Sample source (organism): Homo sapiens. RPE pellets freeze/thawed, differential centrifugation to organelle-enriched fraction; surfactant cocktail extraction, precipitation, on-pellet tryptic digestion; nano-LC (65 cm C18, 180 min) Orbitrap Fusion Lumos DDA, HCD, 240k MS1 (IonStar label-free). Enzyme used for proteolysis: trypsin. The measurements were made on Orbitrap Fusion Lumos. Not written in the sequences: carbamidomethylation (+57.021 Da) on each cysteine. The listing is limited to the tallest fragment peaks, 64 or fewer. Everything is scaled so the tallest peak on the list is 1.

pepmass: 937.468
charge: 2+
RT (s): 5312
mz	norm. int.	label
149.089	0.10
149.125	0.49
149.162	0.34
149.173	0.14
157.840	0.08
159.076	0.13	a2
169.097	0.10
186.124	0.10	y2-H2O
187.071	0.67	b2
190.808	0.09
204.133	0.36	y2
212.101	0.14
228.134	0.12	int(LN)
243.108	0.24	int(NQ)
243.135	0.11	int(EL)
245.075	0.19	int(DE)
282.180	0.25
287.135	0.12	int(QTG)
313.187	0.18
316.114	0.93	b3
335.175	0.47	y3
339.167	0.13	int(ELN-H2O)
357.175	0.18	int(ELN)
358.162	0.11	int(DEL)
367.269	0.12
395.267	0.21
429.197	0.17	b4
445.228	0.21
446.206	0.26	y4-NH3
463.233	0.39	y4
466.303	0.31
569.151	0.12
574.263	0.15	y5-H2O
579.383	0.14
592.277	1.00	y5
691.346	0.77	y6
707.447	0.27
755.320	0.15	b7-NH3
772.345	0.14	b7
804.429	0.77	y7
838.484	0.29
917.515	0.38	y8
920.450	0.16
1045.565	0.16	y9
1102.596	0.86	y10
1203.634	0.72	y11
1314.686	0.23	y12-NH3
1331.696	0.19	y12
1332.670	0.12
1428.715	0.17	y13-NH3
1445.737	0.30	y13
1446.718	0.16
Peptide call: ADELNQTGQILVEQMGK - 99%
Mods: none
Elemental formula: C78H132N22O29S
Matched intensity: 73%